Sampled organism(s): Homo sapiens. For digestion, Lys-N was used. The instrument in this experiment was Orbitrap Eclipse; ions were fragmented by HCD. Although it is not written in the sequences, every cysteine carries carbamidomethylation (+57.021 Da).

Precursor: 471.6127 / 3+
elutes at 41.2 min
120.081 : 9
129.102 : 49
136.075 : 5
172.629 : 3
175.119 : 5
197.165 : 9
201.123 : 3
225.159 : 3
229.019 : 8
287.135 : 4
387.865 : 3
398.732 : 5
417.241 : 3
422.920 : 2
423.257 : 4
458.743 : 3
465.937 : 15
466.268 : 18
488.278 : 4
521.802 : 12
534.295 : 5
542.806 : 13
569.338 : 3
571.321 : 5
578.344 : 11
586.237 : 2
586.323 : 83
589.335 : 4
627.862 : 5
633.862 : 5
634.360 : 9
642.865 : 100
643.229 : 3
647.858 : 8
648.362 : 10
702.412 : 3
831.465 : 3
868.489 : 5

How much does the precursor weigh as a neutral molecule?
1411.816 Da, where the mass equals 3 times (m/z − 1.00728).

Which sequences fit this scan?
{"KLSPRELTALRE": "almost certain"}

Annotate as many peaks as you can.
internal-LS: 201.123
b2-NH3+: 225.159
y2-NH3+: 287.135
y3+: 417.241
precursor-NH3+++: 465.937
precursor-NH3+++ isotope: 466.268
y4+: 488.278
y9-NH3++: 534.295
y9++: 542.806
y5-H2O+: 571.321
y10++: 586.323
y5+: 589.335
y11-H2O++: 633.862
y11-NH3++: 634.360
y11++: 642.865
y6+: 702.412
y7+: 831.465

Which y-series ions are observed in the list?
y3, y4, y5, y6, y7, y9, y10 and y11.